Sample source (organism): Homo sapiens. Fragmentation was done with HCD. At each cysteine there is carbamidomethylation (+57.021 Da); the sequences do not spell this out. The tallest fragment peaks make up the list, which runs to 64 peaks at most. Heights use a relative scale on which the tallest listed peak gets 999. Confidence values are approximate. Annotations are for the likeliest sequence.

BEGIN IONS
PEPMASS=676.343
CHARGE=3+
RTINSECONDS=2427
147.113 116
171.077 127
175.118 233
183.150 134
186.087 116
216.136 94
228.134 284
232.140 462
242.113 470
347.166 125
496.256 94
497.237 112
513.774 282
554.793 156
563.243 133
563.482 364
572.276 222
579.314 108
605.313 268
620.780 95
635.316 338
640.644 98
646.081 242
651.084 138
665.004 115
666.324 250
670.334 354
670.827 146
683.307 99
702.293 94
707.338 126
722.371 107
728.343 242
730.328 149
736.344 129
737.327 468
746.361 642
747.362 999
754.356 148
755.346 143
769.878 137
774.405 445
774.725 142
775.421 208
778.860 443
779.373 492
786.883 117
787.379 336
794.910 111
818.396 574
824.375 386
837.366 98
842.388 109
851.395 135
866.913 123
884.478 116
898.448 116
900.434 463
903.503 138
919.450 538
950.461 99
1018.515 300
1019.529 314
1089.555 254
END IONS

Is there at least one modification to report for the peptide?
None to report.

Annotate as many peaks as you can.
[(175.118, "y1"), (232.140, "y2"), (347.166, "y3"), (563.243, "y5"), (747.362, "y7"), (818.396, "y8"), (919.450, "y9"), (572.276, "y11++"), (737.327, "y15++"), (900.434, "y18++"), (884.478, "b9"), (554.793, "b11++"), (605.313, "b12++"), (898.448, "b18++"), (730.328, "y7-NH3"), (620.780, "y12-H2O++"), (842.388, "y17-NH3++"), (774.405, "b16-H2O++"), (670.334, "parent-H2O+++")]

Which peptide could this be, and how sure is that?
#1 KVVQVSAGDSHTAALTDDGR: near certain